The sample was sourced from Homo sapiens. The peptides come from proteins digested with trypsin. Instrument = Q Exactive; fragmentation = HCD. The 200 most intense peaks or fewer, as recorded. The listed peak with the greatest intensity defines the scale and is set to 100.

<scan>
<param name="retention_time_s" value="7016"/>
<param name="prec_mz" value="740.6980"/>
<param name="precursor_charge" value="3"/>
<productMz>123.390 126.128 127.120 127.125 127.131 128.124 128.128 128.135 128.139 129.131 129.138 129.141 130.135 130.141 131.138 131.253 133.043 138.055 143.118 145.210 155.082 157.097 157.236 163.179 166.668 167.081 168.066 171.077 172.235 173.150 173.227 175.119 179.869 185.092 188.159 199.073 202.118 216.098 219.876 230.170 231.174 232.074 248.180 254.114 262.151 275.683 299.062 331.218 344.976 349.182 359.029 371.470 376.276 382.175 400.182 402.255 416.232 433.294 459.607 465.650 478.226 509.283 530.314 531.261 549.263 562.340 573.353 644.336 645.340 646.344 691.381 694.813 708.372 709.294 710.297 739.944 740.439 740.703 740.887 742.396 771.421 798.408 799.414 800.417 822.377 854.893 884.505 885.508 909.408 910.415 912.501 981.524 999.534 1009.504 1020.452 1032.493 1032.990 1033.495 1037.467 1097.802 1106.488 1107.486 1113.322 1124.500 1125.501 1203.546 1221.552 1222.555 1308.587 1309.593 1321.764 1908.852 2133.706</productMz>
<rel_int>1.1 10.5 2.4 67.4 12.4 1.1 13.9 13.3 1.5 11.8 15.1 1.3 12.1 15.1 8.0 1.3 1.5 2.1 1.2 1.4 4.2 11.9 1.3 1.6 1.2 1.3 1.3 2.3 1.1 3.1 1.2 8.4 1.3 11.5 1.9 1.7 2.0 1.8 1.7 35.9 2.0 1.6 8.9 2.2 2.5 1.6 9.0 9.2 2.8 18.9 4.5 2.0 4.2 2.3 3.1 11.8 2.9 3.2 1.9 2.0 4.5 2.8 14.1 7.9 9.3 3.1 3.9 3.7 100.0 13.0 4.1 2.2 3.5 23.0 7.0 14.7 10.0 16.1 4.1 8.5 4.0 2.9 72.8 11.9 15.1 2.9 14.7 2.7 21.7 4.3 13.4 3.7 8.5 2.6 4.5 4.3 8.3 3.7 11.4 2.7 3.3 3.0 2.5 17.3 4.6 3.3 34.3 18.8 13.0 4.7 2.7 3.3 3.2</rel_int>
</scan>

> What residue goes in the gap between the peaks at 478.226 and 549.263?
A residue mass of 71.037, that of alanine (A), matches the observed gap of 71.037.

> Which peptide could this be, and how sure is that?
1) [TMT6plex]-TAQDPGISPSQSLC[Carbamidomethyl]AESSR: 0.99

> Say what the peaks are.
reporter at 126.13, reporter at 127.12, reporter at 127.13, reporter at 127.13, reporter at 128.12, reporter at 128.13, reporter at 128.14, reporter at 128.14, reporter at 129.13, reporter at 129.14, reporter at 129.14, reporter at 130.14, reporter at 130.14, reporter at 131.14, Imm-C(cam) at 133.04, int PG at 155.08, int SP-CO at 157.10, int SP-H2O at 167.08, y1 at 175.12, int SP at 185.09, int SQ at 216.10, cleaved tag at 230.17, cleaved tag isotope at 231.17, int C[Carbamidomethyl]A at 232.07, y2 at 262.15, b1 at 331.22, y3 at 349.18, int SPSQ at 400.18, b2 at 402.26, y4 at 478.23, b3 at 530.31, y5 at 549.26, b4 at 645.34, b4 isotope at 646.34, y6 at 709.29, y6 isotope at 710.30, b5 at 742.40, a6 at 771.42, b6 at 799.41, b6 isotope at 800.42, y7 at 822.38, a7 at 884.51, a7 isotope at 885.51, y8 at 909.41, y8 isotope at 910.42, b7 at 912.50, b8-H2O at 981.52, b8 at 999.53, y9 at 1037.47, y10-H2O at 1106.49, y10-H2O isotope at 1107.49, y10 at 1124.50, y10 isotope at 1125.50, y11-H2O at 1203.55, y11 at 1221.55, y11 isotope at 1222.56, y12 at 1308.59, y12 isotope at 1309.59

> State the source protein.
Cerebral cavernous malformations 2 protein (CCM2, Q9BSQ5), residues 157 to 175.

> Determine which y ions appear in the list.
y1, y2, y3, y4, y5, y6, y7, y8, y9, y10, y11 and y12.